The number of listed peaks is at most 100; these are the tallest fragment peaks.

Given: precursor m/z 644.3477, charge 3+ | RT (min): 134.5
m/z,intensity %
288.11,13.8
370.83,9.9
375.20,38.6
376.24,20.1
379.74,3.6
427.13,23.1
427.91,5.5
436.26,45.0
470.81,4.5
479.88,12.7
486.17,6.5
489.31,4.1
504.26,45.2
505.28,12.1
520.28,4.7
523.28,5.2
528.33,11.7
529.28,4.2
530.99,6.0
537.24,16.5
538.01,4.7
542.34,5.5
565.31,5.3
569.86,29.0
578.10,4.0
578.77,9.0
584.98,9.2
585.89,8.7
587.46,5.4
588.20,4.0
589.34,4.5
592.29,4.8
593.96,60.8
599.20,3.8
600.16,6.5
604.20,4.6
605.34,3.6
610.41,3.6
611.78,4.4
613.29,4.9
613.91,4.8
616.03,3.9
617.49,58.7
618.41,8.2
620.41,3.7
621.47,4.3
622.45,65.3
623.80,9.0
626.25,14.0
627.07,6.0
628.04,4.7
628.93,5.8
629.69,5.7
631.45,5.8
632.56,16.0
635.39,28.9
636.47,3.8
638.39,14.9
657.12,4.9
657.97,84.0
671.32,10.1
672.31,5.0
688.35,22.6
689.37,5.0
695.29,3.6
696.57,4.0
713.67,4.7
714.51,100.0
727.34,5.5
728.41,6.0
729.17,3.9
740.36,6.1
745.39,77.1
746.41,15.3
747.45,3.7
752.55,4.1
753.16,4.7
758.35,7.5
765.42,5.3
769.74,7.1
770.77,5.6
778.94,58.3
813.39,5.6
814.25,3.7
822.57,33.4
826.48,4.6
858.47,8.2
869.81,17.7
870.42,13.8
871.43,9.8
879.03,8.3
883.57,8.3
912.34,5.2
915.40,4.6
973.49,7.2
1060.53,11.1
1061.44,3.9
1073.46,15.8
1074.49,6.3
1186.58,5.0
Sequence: (+229.16)-SPQESLSDLGAIESLR
Confidence: secure, 99%
Theoretical neutral mass: 1930.0210 Da
Error: +0.1 ppm
Bond coverage: 13 of 15
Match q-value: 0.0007
Protein: Syndetin (VPS50, Q96JG6)
Location: 15-30
Organism: Homo sapiens
Neutral mass: 1930.021 Da
Ions assigned:
y(2)	288.11
y(3)	375.20
b(6)++	436.26
b(7)++	479.88
y(4)	504.26
y(4) M+1	505.28
b(8)-H2O++	528.33
b(8)++	537.24
b(3)	542.34
y(11)-NH3++ or y(11)-H2O++	578.77
b(9)-H2O++	584.98
y(11)++	587.46
b(9)++	593.96
y(5)	617.49
y(5) M+1	618.41
b(10)++	622.45
precursor-H2O+++	638.39
b(11)++	657.97
b(4)	671.32
b(4) M+1	672.31
y(6)	688.35
y(6) M+1	689.37
y(13)++	695.29
b(12)++	714.51
y(7)-H2O	727.34
b(5)-H2O	740.36
y(7)	745.39
y(7) M+1	746.41
b(5)	758.35
b(13)++	778.94
b(14)++	822.57
y(8)	858.47
b(15)++	879.03
y(9)	973.49
y(10)	1060.53
y(10) M+1	1061.44
b(8)	1073.46
b(8) M+1	1074.49
b(9)	1186.58

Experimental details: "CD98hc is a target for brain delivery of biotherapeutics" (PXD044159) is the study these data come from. The sample material stems from Homo sapiens. The protease here was trypsin. Which instrument and fragmentation? Orbitrap Fusion and CID. Fragment tolerance: 0.5 m/z.